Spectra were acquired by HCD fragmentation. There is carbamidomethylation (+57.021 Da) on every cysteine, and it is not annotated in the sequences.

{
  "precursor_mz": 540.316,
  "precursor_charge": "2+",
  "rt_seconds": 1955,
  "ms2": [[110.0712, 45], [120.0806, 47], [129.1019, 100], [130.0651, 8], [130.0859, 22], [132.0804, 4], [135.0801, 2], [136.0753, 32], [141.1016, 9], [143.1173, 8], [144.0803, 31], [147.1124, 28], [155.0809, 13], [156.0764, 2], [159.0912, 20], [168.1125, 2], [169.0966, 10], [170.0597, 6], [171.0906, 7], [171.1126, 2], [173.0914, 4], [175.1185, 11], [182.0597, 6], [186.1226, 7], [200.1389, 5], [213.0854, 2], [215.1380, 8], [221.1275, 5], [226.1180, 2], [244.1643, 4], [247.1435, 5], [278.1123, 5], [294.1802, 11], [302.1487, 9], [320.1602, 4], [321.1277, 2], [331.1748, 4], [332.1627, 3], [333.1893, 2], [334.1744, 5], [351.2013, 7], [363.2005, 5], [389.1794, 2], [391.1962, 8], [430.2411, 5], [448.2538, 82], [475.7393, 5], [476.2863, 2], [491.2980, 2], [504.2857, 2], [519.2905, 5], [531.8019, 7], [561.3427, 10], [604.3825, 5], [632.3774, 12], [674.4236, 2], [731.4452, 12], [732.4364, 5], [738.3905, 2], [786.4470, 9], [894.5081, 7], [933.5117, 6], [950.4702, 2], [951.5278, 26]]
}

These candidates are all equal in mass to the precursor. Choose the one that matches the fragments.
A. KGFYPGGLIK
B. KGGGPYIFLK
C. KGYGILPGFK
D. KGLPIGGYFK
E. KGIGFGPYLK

It is C, KGYGILPGFK.

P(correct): 0.99
Assigned peaks:
mz,ion
120.0806,imm. F
129.1019,y1-H2O
130.0859,y1-NH3
136.0753,imm. Y
143.1173,int(GI-CO)
147.1124,y1
155.0809,int(PG)
168.1125,b2-H2O
169.0966,b2-NH3
171.1126,int(GI)
186.1226,b2
278.1123,int(GYG)
294.1802,y2
302.1487,int(PGF)
331.1748,b3-H2O
332.1627,b3-NH3
333.1893,y3-H2O
334.1744,y3-NH3
351.2013,y3
389.1794,b4-NH3
391.1962,int(GYGI)
430.2411,y4-H2O
448.2538,y4
491.2980,a5
519.2905,b5
531.8019,precursor-NH3++
561.3427,y5
604.3825,a6
632.3774,b6
674.4236,y6
731.4452,y7
786.4470,b8
894.5081,y8
933.5117,b9
951.5278,y9